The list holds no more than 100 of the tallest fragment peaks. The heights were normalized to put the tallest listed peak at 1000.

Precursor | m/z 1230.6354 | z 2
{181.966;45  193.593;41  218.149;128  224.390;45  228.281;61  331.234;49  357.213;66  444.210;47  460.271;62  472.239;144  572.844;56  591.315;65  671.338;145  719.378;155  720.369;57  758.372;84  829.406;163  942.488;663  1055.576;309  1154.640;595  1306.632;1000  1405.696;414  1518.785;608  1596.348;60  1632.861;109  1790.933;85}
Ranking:
* KVEDAGASAILVGGSSAIDQMELAK (0.99)
Modifications: none
Elemental formula: C104H178N28O38S
Monoisotopic mass: 2459.2578 Da
Precursor mass error: -0.6 ppm
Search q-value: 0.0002
Source protein: Geranylgeranylglyceryl phosphate synthase (NVIE_020530, A0A060HLD8)
Observed mass: 2459.256 Da
Order not shown by the fragments: K1-E3, A5-A7, G13-D19, A24-K25
Ions assigned:
* 218.149 = y2
* 331.234 = y3
* 357.213 = b3
* 460.271 = y4
* 472.239 = b4
* 591.315 = y5
* 671.338 = b7
* 719.378 = y6
* 758.372 = b8
* 829.406 = b9
* 942.488 = b10
* 1055.576 = b11
* 1154.640 = b12
* 1306.632 = y13
* 1405.696 = y14
* 1518.785 = y15

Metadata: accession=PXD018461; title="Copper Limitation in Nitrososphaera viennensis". Derived from Nitrososphaera viennensis EN76. Conditions of this sample: strain: EN76; material: cells; treatment: copper limitation (TETA chelator); time: 13 days; extract: TRIzol protein extract. The digest was prepared with trypsin. Note that the instrument was Q Exactive Plus. Fragment peaks have been charge-reduced to 1+ wherever their charge could be determined.